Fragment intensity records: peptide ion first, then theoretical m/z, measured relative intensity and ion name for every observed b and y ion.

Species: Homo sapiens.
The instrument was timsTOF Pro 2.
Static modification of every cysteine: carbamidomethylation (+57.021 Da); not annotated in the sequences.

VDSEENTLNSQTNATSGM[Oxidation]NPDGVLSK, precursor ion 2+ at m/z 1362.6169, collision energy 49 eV
347.229	100	y3+
674.263	52	b6+
715.398	48	y7+
775.310	78	b7+
888.395	72	b8+
1217.528	14	b11+

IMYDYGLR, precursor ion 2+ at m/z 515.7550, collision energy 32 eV
345.224	20	y3+
508.288	29	y4+
623.315	51	y5+
786.378	100	y6+
917.419	68	y7+

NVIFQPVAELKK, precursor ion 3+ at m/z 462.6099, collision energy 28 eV
214.119	58	b2+
275.208	40	y2+
327.203	38	b3+
388.292	23	y3+
392.750	79	y7++
474.271	32	b4+
517.334	45	y4+
530.313	35	y9++
586.856	55	y10++
588.372	100	y5+
602.330	36	b5+
620.358	30	b11++
687.440	24	y6+
784.493	62	y7+
912.551	32	y8+
1059.620	22	y9+

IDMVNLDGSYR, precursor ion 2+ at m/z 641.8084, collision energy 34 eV
229.118	41	b2+
360.159	14	b3+
459.227	13	b4+
482.236	100	y4+
573.270	11	b5+
597.263	45	y5+
686.354	18	b6+
710.347	41	y6+
801.381	21	b7+
824.390	68	y7+
923.458	19	y8+
1054.499	28	y9+
1169.526	24	y10+

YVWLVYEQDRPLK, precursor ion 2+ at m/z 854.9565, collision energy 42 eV
263.139	53	b2+
357.250	91	y3+
449.218	94	b3+
513.351	51	y4+
562.302	100	b4+
628.378	29	y5+
661.371	39	b5+
756.436	26	y6+
885.479	30	y7+
1048.542	83	y8+
1081.535	18	b8+
1147.611	32	y9+
1260.695	3	y10+
1446.774	20	y11+

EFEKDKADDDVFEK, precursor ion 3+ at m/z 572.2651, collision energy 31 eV
276.155	100	y2+
277.118	23	b2+
423.224	73	y3+
482.225	59	b8++
522.292	83	y4+
533.756	55	y9++
539.738	55	b9++
591.270	34	y10++
597.251	71	b10++
637.319	46	y5+
646.786	41	b11++
655.317	49	y11++
719.838	71	y12++
720.320	38	b12++
752.346	26	y6+
848.415	21	b7+
867.373	63	y7+
938.410	37	y8+
963.442	24	b8+
1181.532	26	y10+
1292.564	33	b11+

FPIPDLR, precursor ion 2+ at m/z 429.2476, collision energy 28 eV
288.203	34	y2+
358.213	20	b3+
403.230	35	y3+
500.283	100	y4+
613.367	37	y5+
710.420	45	y6+

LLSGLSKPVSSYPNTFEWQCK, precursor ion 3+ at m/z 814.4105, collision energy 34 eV
227.175	29	b2+
307.143	61	y2+
371.229	100	b4+
484.313	39	b5+
605.271	62	y9++
616.848	41	b12++
621.281	39	y4+
730.319	25	y11++
750.324	27	y5+
773.835	45	y12++
895.561	13	b9+
897.392	20	y6+
910.975	33	b17++
935.943	26	y15++
982.593	51	b10+
998.440	28	y7+
1064.512	57	y18++
1069.625	26	b11+
1108.028	54	y19++
1112.483	33	y8+
1209.536	19	y9+
1232.688	20	b12+

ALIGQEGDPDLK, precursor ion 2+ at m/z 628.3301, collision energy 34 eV
260.197	32	y2+
355.234	29	b4+
472.277	84	y4+
483.293	78	b5+
612.335	37	b6+
644.325	82	y6+
773.368	100	y7+
784.384	49	b8+
901.426	27	y8+
958.448	66	y9+
1071.532	27	y10+

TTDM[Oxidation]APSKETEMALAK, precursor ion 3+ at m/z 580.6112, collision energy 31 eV
318.130	74	b3+
331.234	51	y3+
533.312	52	y5+
536.202	16	b5+
554.289	23	y10++
602.816	70	y11++
604.261	11	b11++
633.255	51	b6+
638.334	100	y12++
662.354	26	y6+
705.300	31	b13++
711.852	69	y13++
720.287	64	b7+
763.402	39	y7+
769.365	46	y14++
819.889	66	y15++
892.444	36	y8+
977.424	22	b9+
1020.539	39	y9+
1078.472	33	b10+
1107.571	33	y10+
1204.624	40	y11+

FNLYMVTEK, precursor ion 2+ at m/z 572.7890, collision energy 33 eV
262.119	48	b2+
375.203	26	b3+
377.203	33	y3+
476.271	68	y4+
538.266	18	b4+
607.312	100	y5+
669.307	7	b5+
768.375	18	b6+
770.375	48	y6+
883.459	61	y7+
997.502	19	y8+

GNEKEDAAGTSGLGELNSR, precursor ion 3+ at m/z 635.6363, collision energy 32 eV
372.662	60	b7++
376.194	50	y3+
394.717	60	y7++
487.215	49	b10++
489.278	39	y4+
559.241	51	b12++
618.321	88	y5+
644.294	36	b14++
673.279	20	b6+
675.342	100	y6+
708.815	79	b15++
744.316	35	b7+
788.426	26	y7+
815.353	41	b8+
845.448	37	y8+
867.419	35	y17++
872.374	42	b9+
932.480	51	y9+
973.422	30	b10+
1033.527	31	y10+
1090.549	35	y11+
1117.476	40	b12+

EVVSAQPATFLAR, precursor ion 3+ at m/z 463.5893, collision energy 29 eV
506.309	100	y4+
607.356	93	y5+
614.314	73	b6+
678.393	76	y6+
775.446	98	y7+

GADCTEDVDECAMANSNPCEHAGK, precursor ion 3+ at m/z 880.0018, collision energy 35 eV
244.093	23	b3+
275.171	21	y3+
399.682	29	y7++
404.123	36	b4+
412.230	20	y4+
456.703	30	y8++
500.219	36	y9++
505.171	46	b5+
541.273	20	y5+
557.241	38	y10++
592.759	67	y11++
634.214	59	b6+
658.280	24	y12++
693.798	24	y13++
701.304	16	y6+
749.241	22	b7+
773.813	44	y14++
798.356	40	y7+
838.335	36	y15++
848.309	49	b8+
895.848	40	y16++
912.399	24	y8+
945.382	28	y17++
963.336	28	b9+
999.431	13	y9+
1002.896	67	y18++
1067.417	100	y19++
1092.379	11	b10+
1113.474	13	y10+
1117.941	75	y20++
1182.417	21	b21++
1184.511	8	y11+
1197.956	9	y21++
1252.409	16	b11+
1255.470	16	y22++
1315.552	9	y12+
1454.487	32	b13+